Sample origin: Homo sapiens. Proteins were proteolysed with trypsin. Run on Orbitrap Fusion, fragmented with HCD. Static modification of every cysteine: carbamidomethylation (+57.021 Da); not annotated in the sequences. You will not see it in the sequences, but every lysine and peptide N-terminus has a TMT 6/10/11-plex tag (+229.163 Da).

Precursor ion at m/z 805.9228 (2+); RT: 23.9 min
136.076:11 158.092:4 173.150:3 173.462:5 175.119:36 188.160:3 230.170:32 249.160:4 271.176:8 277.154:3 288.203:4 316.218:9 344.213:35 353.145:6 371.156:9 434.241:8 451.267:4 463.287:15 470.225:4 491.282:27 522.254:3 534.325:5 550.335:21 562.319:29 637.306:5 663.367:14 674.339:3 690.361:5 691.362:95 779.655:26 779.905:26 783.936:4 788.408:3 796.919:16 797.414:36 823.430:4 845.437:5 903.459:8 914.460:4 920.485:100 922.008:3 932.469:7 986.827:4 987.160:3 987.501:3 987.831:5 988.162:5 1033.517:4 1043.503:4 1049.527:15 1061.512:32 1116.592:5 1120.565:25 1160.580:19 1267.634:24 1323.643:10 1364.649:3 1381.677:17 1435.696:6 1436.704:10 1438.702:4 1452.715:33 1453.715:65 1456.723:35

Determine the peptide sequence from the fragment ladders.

In neutral form, the 2+ precursor at m/z 805.9228 has a mass of 1609.831 Da.

y series from the C-terminal end, starting value H2O + H+ (19.018):
y1 175.119: +156.101 = R
y2 288.203: +113.084 = L/I
y3 451.267: +163.064 = Y
y4 550.335: +99.068 = V
y 823.430: +273.095 = a gap that fits C(+57.02) + L/I, or S + W (order open)
y 920.485: +97.055 = P
y 1049.527: +129.042 = E
y 1120.565: +71.038 = A
y 1267.634: +147.069 = F
Last y -> MH+ (whole peptide): 343.20 = N with the terminal +229.16

The b-ion series, read from the N-terminus, with a start of 1.007 (one proton):
b1 344.213: +343.206 = N with the terminal +229.16
b2 491.282: +147.069 = F
b3 562.319: +71.037 = A
b4 691.362: +129.043 = E
b5 788.408: +97.046 = P
b6 845.437: +57.029 = G
b7 932.469: +87.032 = S
b8 1061.512: +129.043 = E
b9 1160.580: +99.068 = V
b10 1323.643: +163.063 = Y
From the last b ion to the whole peptide (MH+ - H2O): 269.18 = a gap that fits L/I + R (order open)

With a calculated mass of 1609.830 Da, NFAEPGSEVYLR is the matched peptide. The mass differences alone cannot distinguish L from I.

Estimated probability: 0.99
Fragment matches: 136.076 -> immonium Y, 158.092 -> y1-NH3, 175.119 -> y1, 230.170 -> tag ion, 249.160 -> internal-YL-CO, 271.176 -> y2-NH3, 277.154 -> internal-YL, 288.203 -> y2, 316.218 -> a1, 344.213 -> b1, 371.156 -> internal-EPGS, 434.241 -> y3-NH3, 451.267 -> y3, 463.287 -> a2, 470.225 -> internal-PGSEV, 491.282 -> b2, 534.325 -> a3, 550.335 -> y4, 562.319 -> b3, 663.367 -> a4, 674.339 -> b4-NH3, 691.362 -> b4, 788.408 -> b5, 796.919 -> prec-H2O++, 797.414 -> prec-NH3++, 823.430 -> y7, 845.437 -> b6, 903.459 -> y8-NH3, 914.460 -> b7-H2O, 920.485 -> y8, 932.469 -> b7, 1033.517 -> a8, 1043.503 -> b8-H2O, 1049.527 -> y9, 1061.512 -> b8, 1120.565 -> y10, 1160.580 -> b9, 1267.634 -> y11, 1323.643 -> b10